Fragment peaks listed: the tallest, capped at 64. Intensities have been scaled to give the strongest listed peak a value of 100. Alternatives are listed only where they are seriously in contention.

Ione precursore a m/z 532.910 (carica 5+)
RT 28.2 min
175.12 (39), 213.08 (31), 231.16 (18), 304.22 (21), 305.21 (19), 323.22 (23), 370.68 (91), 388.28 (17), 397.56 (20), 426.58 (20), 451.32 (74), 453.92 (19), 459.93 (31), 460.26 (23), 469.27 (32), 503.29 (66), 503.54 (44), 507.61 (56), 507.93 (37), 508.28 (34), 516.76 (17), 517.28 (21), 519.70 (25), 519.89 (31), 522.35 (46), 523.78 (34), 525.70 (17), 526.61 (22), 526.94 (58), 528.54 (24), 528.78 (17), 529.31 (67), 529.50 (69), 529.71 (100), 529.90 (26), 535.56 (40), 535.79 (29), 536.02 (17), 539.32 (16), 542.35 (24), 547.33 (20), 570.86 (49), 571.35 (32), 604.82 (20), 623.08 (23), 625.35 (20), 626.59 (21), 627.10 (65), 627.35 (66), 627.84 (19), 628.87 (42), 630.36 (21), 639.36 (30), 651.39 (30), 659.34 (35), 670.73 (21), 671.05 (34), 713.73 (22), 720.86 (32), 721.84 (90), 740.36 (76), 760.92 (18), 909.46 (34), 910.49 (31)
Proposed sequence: [TMTpro]-RPRPPNAPSQDGK[TMTpro]EAK[TMTpro] - 0.99
PTMs: a TMTpro tag on the N-terminus, a TMTpro tag on K13 and a TMTpro tag on K16
Monoisotopic mass: 2659.5340 Da
Explained intensity: 32%
Bond coverage: 8 of 15
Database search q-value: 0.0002
From protein: Y-box-binding protein 3 (YBX3, P16989)
Neutral mass: 2659.514 Da
Peak identities:
175.12 (39) = ?, 213.08 (31) = ?, 231.16 (18) = ?, 304.22 (21) = ?, 305.21 (19) = tag ion, 323.22 (23) = ?, 370.68 (91) = ?, 388.28 (17) = ?, 397.56 (20) = ?, 426.58 (20) = ?, 451.32 (74) = y1, 453.92 (19) = ?, 459.93 (31) = ?, 460.26 (23) = ?, 469.27 (32) = b10^3+, 503.29 (66) = b6-17^2+, 503.54 (44) = ?, 507.61 (56) = b11^3+, 507.93 (37) = ?, 508.28 (34) = ?, 516.76 (17) = ?, 517.28 (21) = ?, 519.70 (25) = ?, 519.89 (31) = ?, 522.35 (46) = ?, 523.78 (34) = ?, 525.70 (17) = ?, 526.61 (22) = ?, 526.94 (58) = ?, 528.54 (24) = ?, 528.78 (17) = ?, 529.31 (67) = parent-18^5+, 529.50 (69) = parent-17^5+, 529.71 (100) = parent-17^5+ iso1, 529.90 (26) = ?, 535.56 (40) = ?, 535.79 (29) = ?, 536.02 (17) = ?, 539.32 (16) = ?, 542.35 (24) = y4^2+, 547.33 (20) = b7^2+, 570.86 (49) = y5^2+, 571.35 (32) = ?, 604.82 (20) = ?, 623.08 (23) = ?, 625.35 (20) = ?, 626.59 (21) = ?, 627.10 (65) = ?, 627.35 (66) = ?, 627.84 (19) = ?, 628.87 (42) = ?, 630.36 (21) = b9-18^2+, 639.36 (30) = b9^2+, 651.39 (30) = y3, 659.34 (35) = ?, 670.73 (21) = b13^3+, 671.05 (34) = ?, 713.73 (22) = b14^3+, 720.86 (32) = ?, 721.84 (90) = ?, 740.36 (76) = ?, 760.92 (18) = b11^2+, 909.46 (34) = ?, 910.49 (31) = ?

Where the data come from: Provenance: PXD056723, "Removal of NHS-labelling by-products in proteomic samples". The study covers Homo sapiens and Bos taurus. The study develops a post-labelling treatment to reverse over-labelling of serine, threonine and tyrosine residues by NHS-ester isobaric (TMT) reagents, aiming to improve identification and quantitation. A BSA/casein digest was treated with methanol, ammonium hydroxide, hydroxylamine or methylamine, and TMTpro-labelled Expi293 human cell peptides were quenched with Tris, hydroxylamine or methylamine, then pooled and phospho-enriched to test compatibility with phosphopeptides. Sample details: strain: Expi293; material: cell line tryptic peptides; treatment: Tris quench. Peptides were produced with trypsin as the protease. The instrument in this experiment was Orbitrap Ascend; ions were fragmented by HCD.